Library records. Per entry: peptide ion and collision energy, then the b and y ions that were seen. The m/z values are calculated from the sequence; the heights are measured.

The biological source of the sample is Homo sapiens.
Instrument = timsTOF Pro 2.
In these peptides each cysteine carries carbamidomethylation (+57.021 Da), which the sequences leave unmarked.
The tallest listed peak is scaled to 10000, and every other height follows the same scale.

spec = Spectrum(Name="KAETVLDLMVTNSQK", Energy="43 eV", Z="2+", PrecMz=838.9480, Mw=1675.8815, mzs=[329.182, 362.203, 476.246, 529.298, 642.382, 676.362, 757.409, 920.487, 1001.534, 1100.602, 1148.598, 1348.714], intensities=[4978, 10000, 5815, 3613, 5640, 2732, 5420, 4670, 4229, 3921, 925, 2246], ann=["b_3", "y_3", "y_4", "b_5", "b_6", "y_6", "b_7", "y_8", "b_9", "b_10", "y_10", "y_12"])

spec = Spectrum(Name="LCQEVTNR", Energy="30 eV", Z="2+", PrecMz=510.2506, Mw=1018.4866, mzs=[390.210, 489.278, 618.321, 731.339, 746.379, 906.410], intensities=[7793, 5439, 5146, 10000, 8457, 4631], ann=["y_3", "y_4", "y_5", "b_6", "y_6", "y_7"])

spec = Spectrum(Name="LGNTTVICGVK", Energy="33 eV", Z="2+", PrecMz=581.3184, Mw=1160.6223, mzs=[386.203, 463.233, 487.251, 576.317, 675.386, 776.433, 877.481, 916.456, 991.524, 1048.546], intensities=[508, 5083, 2330, 8433, 9448, 10000, 3772, 4619, 5337, 4832], ann=["b_4", "y_4", "b_5", "y_5", "y_6", "y_7", "y_8", "b_9", "y_9", "y_10"])

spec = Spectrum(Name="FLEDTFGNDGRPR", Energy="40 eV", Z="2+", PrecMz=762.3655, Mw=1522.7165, mzs=[390.202, 485.294, 505.229, 600.321, 606.277, 714.364, 753.345, 771.386, 1263.571], intensities=[10000, 8604, 4824, 6572, 5664, 8813, 9790, 4126, 5312], ann=["b_3", "y_4", "b_4", "y_5", "b_5", "y_6", "b_6", "y_7", "y_11"])

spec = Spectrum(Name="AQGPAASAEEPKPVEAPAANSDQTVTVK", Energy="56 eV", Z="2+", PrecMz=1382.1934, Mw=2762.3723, mzs=[347.229, 425.214, 446.297, 583.283, 654.321, 675.404, 783.363, 877.463, 912.406, 1062.543, 1137.553, 1230.632, 1234.606, 1301.670], intensities=[9761, 6479, 6958, 4561, 5278, 10000, 4880, 4480, 4800, 9360, 7842, 6880, 4800, 5200], ann=["y_3", "b_5", "y_4", "b_7", "b_8", "y_6", "b_9", "y_8", "b_10", "y_10", "b_12", "y_12", "b_13", "y_13"])

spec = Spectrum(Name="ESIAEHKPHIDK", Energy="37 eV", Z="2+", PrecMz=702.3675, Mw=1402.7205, mzs=[262.140, 330.166, 375.224, 401.203, 512.283, 530.246, 609.336, 667.305, 737.430, 795.400, 874.489, 1003.532, 1029.511, 1074.569, 1142.595, 1187.653], intensities=[2683, 368, 8013, 5220, 1396, 3162, 10000, 2573, 7061, 4558, 3677, 4265, 4192, 1360, 3198, 1360], ann=["y_2", "b_3", "y_3", "b_4", "y_4", "b_5", "y_5", "b_6", "y_6", "b_7", "y_7", "y_8", "b_9", "y_9", "b_10", "y_10"])

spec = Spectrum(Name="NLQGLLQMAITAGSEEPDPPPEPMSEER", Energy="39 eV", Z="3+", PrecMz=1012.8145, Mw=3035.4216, mzs=[304.162, 356.193, 439.190, 526.298, 536.242, 584.769, 639.382, 651.277, 690.809, 748.329, 755.330, 898.482, 927.397, 969.519, 974.425, 977.920, 1071.478, 1082.603, 1135.501, 1168.530, 1254.688, 1380.610, 1509.653], intensities=[4060, 3760, 2030, 3232, 3572, 10000, 2142, 1428, 3760, 3384, 7031, 8457, 2294, 3384, 3984, 2744, 827, 2744, 3044, 1992, 940, 2294, 1918], ann=["y_2", "b_3", "y_7^2", "b_5", "y_9^2", "y_10^2", "b_6", "y_5", "y_12^2", "y_6", "y_13^2", "b_8", "y_17^2", "b_9", "y_8", "y_18^2", "y_9", "b_10", "y_21^2", "y_10", "b_12", "y_12", "y_13"])

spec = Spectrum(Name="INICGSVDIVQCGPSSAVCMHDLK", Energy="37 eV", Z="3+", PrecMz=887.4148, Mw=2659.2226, mzs=[341.218, 731.318, 744.371, 795.347, 803.354, 901.423, 958.937, 972.482, 973.459, 1051.987, 1060.491, 1071.550, 1080.498, 1160.513, 1217.055, 1244.576, 1274.077, 1301.598, 1589.687], intensities=[8984, 621, 4463, 4180, 4858, 5312, 5142, 6499, 5312, 5820, 3389, 5820, 2712, 2485, 4690, 10000, 5591, 3164, 2034], ann=["b_3", "y_13^2", "b_7", "y_14^2", "y_6", "y_16^2", "y_17^2", "b_9", "y_8", "y_19^2", "y_9", "b_10", "y_20^2", "y_21^2", "y_22^2", "y_11", "y_23^2", "y_12", "y_14"])

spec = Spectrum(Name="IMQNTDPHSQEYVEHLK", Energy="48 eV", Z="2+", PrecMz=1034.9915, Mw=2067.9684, mzs=[373.190, 487.233, 526.298, 588.281, 625.367, 703.308, 788.430, 800.361, 937.420, 1132.563, 1152.510, 1366.675, 1696.792], intensities=[8608, 6489, 10000, 6289, 5693, 6157, 3245, 4106, 3179, 6357, 3376, 2715, 3975], ann=["b_3", "b_4", "y_4", "b_5", "y_5", "b_6", "y_6", "b_7", "b_8", "y_9", "b_10", "y_11", "y_14"])

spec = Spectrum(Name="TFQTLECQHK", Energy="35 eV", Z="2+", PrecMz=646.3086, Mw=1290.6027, mzs=[284.172, 377.182, 572.261, 701.304, 814.388, 880.387, 915.435, 1008.445, 1043.494, 1190.562], intensities=[4565, 4116, 3569, 10000, 3892, 3022, 5659, 2573, 5239, 3054], ann=["y_2", "b_3", "y_4", "y_5", "y_6", "b_7", "y_7", "b_8", "y_8", "y_9"])